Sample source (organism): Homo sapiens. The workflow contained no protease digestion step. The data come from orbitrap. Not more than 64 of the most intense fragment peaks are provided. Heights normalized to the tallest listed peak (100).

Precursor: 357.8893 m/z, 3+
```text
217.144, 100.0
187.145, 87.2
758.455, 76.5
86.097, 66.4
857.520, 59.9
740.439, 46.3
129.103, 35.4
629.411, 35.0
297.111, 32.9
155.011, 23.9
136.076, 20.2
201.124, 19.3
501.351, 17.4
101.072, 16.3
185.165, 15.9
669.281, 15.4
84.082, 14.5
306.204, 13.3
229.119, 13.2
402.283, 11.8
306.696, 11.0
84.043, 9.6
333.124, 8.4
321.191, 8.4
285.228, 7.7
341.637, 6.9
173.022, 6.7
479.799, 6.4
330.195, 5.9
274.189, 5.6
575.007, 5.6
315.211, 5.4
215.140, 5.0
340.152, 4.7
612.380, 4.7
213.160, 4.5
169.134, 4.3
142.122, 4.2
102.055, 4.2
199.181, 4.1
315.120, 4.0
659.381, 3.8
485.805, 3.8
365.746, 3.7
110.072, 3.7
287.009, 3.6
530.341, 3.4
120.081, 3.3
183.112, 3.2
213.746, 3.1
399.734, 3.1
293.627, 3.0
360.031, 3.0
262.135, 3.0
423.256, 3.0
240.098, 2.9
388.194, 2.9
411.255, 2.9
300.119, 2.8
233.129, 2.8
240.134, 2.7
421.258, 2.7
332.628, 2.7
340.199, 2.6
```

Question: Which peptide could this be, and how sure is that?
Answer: TLVEQVKRV
Chance of being right: 99%
Other candidates: none close

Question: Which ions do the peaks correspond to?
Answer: 187.145 -> a_2, 758.455 -> y_6, 86.097 -> imm. L/I, 857.520 -> y_7, 740.439 -> y_6-H2O, 629.411 -> y_5, 201.124 -> internal VE-CO, 501.351 -> y_4, 101.072 -> imm. Q, 185.165 -> internal LV-CO, 84.082 -> imm. K-NH3, 229.119 -> internal VE, 402.283 -> y_3, 306.696 -> y_5-NH3^2, 274.189 -> y_2, 315.211 -> y_5^2, 215.140 -> b_2, 612.380 -> y_5-NH3, 213.160 -> internal LV, 102.055 -> imm. E, 485.805 -> y_8^2, 399.734 -> b_7^2

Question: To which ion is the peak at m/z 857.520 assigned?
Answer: The ion observed at m/z 857.520 is y_7. It represents the last 7 residues (VEQVKRV), charge 1+.